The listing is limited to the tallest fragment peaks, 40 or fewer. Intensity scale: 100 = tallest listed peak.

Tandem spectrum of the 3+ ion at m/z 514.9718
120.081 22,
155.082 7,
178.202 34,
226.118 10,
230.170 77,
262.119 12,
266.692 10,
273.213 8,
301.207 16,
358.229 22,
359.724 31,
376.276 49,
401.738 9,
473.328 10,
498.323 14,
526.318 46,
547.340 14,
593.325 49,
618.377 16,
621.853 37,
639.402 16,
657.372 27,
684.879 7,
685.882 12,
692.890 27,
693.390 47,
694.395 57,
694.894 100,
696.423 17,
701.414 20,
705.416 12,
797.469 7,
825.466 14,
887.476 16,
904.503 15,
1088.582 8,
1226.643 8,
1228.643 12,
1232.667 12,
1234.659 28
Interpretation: [+229.1629]-AGPALGEGERK[+229.1629] - 0.99
Elemental formula: C61[13C]8H117N17[15N]2O20 | Matched intensity: 45% | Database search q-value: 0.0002 | Neutral mass: 1541.894 Da
Peak labels: 230.170 -> tag ion, 376.276 -> y1, 526.318 -> b4, 621.853 -> y10^2+, 359.724 -> y4^2+, 358.229 -> b2, 701.414 -> y4-NH3, 696.423 -> b6, 639.402 -> b5, 301.207 -> b1, 887.476 -> y6-NH3, 904.503 -> y6, 825.466 -> b7, 498.323 -> a4, 226.118 -> internal GPA, 266.692 -> y2^2+, 273.213 -> a1, 797.469 -> a7

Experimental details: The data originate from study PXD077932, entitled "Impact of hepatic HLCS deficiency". Sample from Mus musculus. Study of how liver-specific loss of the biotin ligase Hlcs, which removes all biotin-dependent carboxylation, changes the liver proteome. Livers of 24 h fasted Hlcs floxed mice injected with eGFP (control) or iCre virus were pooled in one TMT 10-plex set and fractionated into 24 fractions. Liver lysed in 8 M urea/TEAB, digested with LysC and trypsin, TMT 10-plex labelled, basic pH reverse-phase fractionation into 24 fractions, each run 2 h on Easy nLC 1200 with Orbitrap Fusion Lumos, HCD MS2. Recorded for this sample: run type: fraction series; material: liver; genotype: Hlcs floxed; time: 24 h fasted; tmt mix: eGFP-injected control and iCre-injected Hlcs liver knockout; fraction: 13. Digestion enzyme: trypsin. Note that the data were acquired on Orbitrap Fusion Lumos with HCD fragmentation.